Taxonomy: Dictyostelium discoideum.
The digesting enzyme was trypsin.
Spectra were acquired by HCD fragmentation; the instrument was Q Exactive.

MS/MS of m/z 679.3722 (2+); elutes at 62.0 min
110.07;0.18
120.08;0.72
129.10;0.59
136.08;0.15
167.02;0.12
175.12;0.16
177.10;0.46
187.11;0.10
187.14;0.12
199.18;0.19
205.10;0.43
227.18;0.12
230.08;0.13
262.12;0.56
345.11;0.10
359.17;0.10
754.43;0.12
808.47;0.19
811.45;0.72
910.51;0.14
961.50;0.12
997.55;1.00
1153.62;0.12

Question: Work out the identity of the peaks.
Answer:
y1 +R 175.12
y6 754.43
y7 +G 811.45
y8 +V 910.51
y9 +S 997.55
b2 +GF 205.10
b3 +G 262.12
a2 177.10
internal VS 187.11
imm. F 120.08
imm. Y 136.08

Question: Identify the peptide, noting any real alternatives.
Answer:
1. GFGVSVGGIFVYR (prob. 99%)

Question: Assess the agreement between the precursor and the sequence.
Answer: With a calculated m/z of 679.3668, the error comes to +8.0 ppm.

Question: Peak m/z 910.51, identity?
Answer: Peak m/z 910.51 -> y8: the last 8 residues (VGGIFVYR), charge 1+.

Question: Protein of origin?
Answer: Mitochondrial substrate carrier family protein ancA (ancA, O97470), residues 178 to 190.

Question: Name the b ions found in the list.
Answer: b2 and b3.